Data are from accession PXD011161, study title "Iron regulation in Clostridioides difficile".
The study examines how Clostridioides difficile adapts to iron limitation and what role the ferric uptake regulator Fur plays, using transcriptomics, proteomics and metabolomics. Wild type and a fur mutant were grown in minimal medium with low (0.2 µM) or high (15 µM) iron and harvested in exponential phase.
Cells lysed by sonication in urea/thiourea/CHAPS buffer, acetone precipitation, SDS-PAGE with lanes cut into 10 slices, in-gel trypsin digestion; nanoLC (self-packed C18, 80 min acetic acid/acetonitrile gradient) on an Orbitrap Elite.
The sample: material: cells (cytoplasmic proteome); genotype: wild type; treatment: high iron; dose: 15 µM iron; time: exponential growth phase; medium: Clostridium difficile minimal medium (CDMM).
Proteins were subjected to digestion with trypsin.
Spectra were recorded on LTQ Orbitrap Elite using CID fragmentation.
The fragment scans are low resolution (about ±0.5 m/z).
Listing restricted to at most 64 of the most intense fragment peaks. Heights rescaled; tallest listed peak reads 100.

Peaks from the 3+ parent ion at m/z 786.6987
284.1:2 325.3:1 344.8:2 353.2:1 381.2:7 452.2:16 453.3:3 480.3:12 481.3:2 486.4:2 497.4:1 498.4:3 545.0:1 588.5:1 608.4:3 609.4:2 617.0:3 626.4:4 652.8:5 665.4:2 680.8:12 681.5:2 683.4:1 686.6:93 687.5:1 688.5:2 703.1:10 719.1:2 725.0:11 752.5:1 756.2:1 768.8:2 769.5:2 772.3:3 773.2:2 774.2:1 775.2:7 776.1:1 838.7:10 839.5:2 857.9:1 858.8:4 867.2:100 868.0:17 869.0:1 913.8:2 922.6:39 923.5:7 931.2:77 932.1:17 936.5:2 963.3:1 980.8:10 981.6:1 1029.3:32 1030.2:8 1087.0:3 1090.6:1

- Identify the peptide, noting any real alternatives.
  EGDPVQGDGVTAGSNNGDTTPNKK (near certain)

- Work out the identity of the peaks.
  381.2: b4-H2O
480.3: b5-H2O
481.3: b5-H2O M+1
498.4: b5
617.0: y12^2
626.4: b6
665.4: b7-H2O
686.6: y21^3
688.5: y6
703.1: y14^2
725.0: y22^3
838.7: y17^2
867.2: y18^2
931.2: y19^2
936.5: b10-H2O
980.8: y20^2
1029.3: y21^2
1087.0: y22^2

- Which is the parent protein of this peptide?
  Efflux RND transporter periplasmic adaptor subunit (KRQ00_002861, A0A9P3TYS7), residues 377 to 400 (other genes whose proteins hold it: 1).

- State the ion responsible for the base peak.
  mz=867.2; ion=y18^2; description=the last 18 residues (GDGVTAGSNNGDTTPNKK), charge 2+

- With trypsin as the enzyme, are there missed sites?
  1, located after K23.

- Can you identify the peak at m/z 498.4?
  mz=498.4; ion=b5; description=the first 5 residues (EGDPV), charge 1+